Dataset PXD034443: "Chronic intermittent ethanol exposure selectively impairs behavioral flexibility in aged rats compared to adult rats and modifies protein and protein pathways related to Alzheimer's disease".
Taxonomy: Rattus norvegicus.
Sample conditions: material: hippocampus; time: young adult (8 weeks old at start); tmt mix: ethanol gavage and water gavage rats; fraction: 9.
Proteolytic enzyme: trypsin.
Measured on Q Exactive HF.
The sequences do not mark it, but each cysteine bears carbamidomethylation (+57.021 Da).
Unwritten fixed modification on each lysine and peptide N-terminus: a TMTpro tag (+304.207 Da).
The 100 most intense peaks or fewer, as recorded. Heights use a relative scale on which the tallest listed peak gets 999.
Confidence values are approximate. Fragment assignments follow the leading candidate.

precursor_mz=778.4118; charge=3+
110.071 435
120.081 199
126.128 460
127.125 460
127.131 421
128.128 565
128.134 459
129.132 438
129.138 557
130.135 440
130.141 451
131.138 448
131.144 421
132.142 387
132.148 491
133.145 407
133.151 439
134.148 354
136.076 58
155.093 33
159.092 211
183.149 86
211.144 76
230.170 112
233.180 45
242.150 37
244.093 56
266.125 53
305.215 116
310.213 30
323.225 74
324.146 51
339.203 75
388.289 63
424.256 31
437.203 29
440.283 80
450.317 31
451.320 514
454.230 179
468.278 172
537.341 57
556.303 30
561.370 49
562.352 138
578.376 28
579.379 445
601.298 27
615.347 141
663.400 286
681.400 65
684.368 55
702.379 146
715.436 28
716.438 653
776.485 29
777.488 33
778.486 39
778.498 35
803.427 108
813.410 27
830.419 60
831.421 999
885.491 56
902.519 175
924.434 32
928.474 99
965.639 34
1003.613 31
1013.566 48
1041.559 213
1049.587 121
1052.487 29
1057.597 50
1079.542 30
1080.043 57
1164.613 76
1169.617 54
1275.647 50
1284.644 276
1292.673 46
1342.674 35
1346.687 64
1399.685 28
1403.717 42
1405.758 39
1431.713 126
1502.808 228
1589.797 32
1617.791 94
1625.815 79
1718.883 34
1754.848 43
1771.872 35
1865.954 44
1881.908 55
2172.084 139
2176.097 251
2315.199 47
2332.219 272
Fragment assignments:
* 451.320 = y1
* 579.379 = y2
* 716.438 = y3
* 902.519 = y4
* 1049.587 = y5
* 1164.613 = y6
* 1292.673 = y7
* 1405.758 = y8
* 1502.808 = y9
* 1718.883 = y11
* 1865.954 = y12
* 468.278 = b1
* 615.347 = b2
* 702.379 = b3
* 831.421 = b4
* 928.474 = b5
* 1041.559 = b6
* 1169.617 = b7
* 1284.644 = b8
* 1431.713 = b9
* 1617.791 = b10
* 1754.848 = b11
* 561.370 = y2-H2O
* 562.352 = y2-NH3
* 885.491 = y4-NH3
* 1275.647 = y7-NH3
* 684.368 = b3-H2O
* 813.410 = b4-H2O
* 440.283 = a1
* 803.427 = a4
* 1013.566 = a6
* 1403.717 = a9
* 1589.797 = a10
* 183.149 = internal PL-CO
* 211.144 = internal PL
* 242.150 = internal LQ
* 244.093 = internal QD
* 266.125 = internal HQ
* 324.146 = internal WH
* 339.203 = internal PLQ
* 454.230 = internal PLQD
* 601.298 = internal PLQDF
* 110.071 = immonium H
* 120.081 = immonium F
* 136.076 = immonium Y
* 159.092 = immonium W
* 305.215 = whole tag
* 126.128 = reporter
* 127.125 = reporter
* 127.131 = reporter
* 128.128 = reporter
* 128.134 = reporter
* 129.132 = reporter
* 129.138 = reporter
* 130.135 = reporter
* 130.141 = reporter
* 131.138 = reporter
* 131.144 = reporter
* 132.142 = reporter
* 132.148 = reporter
* 133.145 = reporter
* 133.151 = reporter
* 134.148 = reporter
Candidate peptides:
  YFSEPLQDFWHQK - 99%
Molecular formula: C99[13C]14H159N21[15N]4O28
Precursor mass error: -0.1 ppm
Explained intensity: 86%
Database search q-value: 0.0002
Species: Rattus norvegicus
Neutral mass: 2332.214 Da